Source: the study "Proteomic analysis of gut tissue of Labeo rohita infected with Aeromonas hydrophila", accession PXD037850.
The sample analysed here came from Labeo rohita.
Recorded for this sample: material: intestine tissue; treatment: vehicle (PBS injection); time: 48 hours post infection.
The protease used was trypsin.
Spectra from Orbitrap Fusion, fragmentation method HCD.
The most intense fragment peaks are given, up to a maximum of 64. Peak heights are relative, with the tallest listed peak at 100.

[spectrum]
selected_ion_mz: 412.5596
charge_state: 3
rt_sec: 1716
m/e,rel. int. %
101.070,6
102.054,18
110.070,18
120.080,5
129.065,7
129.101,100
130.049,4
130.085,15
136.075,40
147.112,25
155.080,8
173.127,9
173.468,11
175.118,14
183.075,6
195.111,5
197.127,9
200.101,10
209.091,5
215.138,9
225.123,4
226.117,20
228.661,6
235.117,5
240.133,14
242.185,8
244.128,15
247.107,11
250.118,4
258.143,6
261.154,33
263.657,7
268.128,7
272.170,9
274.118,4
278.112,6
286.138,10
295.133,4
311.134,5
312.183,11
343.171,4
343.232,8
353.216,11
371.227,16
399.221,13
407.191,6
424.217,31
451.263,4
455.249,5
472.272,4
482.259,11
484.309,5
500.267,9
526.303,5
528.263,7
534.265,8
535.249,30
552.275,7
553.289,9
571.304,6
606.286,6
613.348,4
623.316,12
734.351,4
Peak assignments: 147.112 [y1 +K] | 261.154 [y2 +N] | 424.217 [y3 +Y] | 552.275 [y4 +Q] | 623.316 [y5 +A] | 242.185 [b2 +IK] | 371.227 [b3 +E] | 484.309 [b4 +L] | 613.348 [b5 +E] | 129.101 [y1-H2O] | 130.085 [y1-NH3] | 244.128 [y2-NH3] | 407.191 [y3-NH3] | 534.265 [y4-H2O] | 535.249 [y4-NH3] | 268.128 [y4-NH3(2+)] | 606.286 [y5-NH3] | 353.216 [b3-H2O] | 343.232 [a3] | 500.267 [internal KELE] | 101.070 [Q immonium] | 102.054 [E immonium] | 136.075 [Y immonium]
Peptide matches:
* IKELEAQYNK: 99%
Molecular formula: C55H90N14O18 | Theoretical neutral mass: 1234.6558 Da | Mass error: +1.0 ppm | Bond coverage: 8 of 9 | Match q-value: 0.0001